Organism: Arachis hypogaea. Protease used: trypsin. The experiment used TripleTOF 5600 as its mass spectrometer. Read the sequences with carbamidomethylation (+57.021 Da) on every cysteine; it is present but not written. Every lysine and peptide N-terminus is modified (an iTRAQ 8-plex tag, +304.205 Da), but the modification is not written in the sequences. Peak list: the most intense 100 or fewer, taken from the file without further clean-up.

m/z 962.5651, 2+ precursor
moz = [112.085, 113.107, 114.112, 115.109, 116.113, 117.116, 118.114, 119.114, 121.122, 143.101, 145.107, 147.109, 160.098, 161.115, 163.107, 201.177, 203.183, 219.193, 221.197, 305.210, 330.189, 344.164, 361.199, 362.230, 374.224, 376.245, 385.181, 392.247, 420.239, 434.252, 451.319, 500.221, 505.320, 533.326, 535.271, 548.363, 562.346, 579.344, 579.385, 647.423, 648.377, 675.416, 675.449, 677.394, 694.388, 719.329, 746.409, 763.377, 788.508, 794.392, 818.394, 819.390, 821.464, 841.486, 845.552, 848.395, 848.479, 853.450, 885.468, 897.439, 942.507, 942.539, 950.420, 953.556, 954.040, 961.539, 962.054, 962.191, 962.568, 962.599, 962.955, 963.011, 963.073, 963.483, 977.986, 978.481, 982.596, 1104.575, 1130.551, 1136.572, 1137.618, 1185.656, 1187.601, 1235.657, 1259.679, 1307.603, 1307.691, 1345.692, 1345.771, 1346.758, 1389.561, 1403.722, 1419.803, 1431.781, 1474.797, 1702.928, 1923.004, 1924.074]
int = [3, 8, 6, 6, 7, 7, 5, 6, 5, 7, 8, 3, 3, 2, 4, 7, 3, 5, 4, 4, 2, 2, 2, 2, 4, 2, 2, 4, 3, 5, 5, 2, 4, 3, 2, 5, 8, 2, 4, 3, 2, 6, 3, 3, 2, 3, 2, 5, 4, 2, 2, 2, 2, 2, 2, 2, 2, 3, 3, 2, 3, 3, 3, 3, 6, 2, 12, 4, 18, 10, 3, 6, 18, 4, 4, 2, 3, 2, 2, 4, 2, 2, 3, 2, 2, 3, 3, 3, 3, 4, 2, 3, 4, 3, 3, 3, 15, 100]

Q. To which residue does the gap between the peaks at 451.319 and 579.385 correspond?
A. Spacing 128.066 -> glutamine (Q), residue mass 128.059.

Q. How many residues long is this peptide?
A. Length: 12 residues.

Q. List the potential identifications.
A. SIGLIGHTFDQK (prob. 0.99)

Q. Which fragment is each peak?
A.
| m/z | ion |
|---|---|
| 962.568 | parent²⁺ |
| 113.107 | tag reporter |
| 562.346 | b3 |
| 117.116 | tag reporter |
| 116.113 | tag reporter |
| 115.109 | tag reporter |
| 119.114 | tag reporter |
| 114.112 | tag reporter |
| 954.040 | parent-NH3²⁺ |
| 118.114 | tag reporter |
| 121.122 | tag reporter |
| 451.319 | y1 |
| 505.320 | b2 |
| 579.385 | y2 |
| 788.508 | b5 |
| 392.247 | b1 |
| 1419.803 | y10 |
| 942.507 | y5 |
| 533.326 | b8-H2O²⁺ |
| 953.556 | parent-H2O²⁺ |
| 675.449 | b4 |
| 982.596 | b7 |
| 1345.771 | b10 |
| 845.552 | b6 |
| 841.486 | y4 |

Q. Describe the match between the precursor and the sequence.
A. m/z calculated: 962.5592. Resulting error: +6.1 ppm.

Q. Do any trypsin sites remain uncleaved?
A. No missed cleavages.